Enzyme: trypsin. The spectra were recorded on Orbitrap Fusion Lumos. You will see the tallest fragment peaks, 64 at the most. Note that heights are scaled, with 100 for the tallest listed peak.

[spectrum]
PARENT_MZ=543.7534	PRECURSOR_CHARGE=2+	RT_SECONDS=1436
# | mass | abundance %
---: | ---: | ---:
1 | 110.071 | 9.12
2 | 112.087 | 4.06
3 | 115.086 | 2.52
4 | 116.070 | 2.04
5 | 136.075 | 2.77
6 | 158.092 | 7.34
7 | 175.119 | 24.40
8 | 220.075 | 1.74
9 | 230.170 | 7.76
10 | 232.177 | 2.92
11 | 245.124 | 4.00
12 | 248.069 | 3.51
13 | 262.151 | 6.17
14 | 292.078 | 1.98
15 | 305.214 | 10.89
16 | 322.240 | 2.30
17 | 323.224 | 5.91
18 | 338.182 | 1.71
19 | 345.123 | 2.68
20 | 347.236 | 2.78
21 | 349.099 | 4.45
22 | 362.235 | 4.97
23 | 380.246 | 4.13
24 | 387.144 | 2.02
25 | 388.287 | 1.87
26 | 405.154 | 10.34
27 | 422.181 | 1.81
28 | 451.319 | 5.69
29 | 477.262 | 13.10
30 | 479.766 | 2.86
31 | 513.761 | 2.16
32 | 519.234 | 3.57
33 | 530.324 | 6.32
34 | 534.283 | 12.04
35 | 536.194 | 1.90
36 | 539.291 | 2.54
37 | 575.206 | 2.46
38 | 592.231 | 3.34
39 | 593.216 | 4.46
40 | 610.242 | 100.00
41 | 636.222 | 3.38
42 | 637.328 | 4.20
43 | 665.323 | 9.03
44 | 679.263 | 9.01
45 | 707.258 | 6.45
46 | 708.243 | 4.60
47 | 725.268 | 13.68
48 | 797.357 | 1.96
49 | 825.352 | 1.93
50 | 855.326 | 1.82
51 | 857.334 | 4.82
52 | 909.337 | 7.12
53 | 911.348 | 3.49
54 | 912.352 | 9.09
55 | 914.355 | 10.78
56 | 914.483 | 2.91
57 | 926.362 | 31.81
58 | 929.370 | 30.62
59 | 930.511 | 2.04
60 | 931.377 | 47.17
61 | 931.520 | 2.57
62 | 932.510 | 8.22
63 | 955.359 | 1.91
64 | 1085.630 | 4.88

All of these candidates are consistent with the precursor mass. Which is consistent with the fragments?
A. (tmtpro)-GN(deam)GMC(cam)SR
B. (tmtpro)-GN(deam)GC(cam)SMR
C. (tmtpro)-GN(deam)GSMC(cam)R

A, (tmtpro)-GN(deam)GMC(cam)SR. In terms of matched b and y ions, the counts are 10 for A, 6 for B and 6 for C.

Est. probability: 99%
Fragment annotation:
ion	m/z
R-NH3 immonium	112.087
y1-NH3	158.092
y1	175.119
internal C(cam)S-CO	220.075
y2-NH3	245.124
internal C(cam)S	248.069
y2	262.151
internal MC(cam)	292.078
cleaved tag	305.214
internal GMC(cam)	349.099
b1	362.235
y3-NH3	405.154
y3	422.181
b2	477.262
b3	534.283
y4-NH3	536.194
y5-H2O	592.231
y5-NH3	593.216
y5	610.242
a4	637.328
b4	665.323
y6-H2O	707.258
y6-NH3	708.243
y6	725.268
a5	797.357
b5	825.352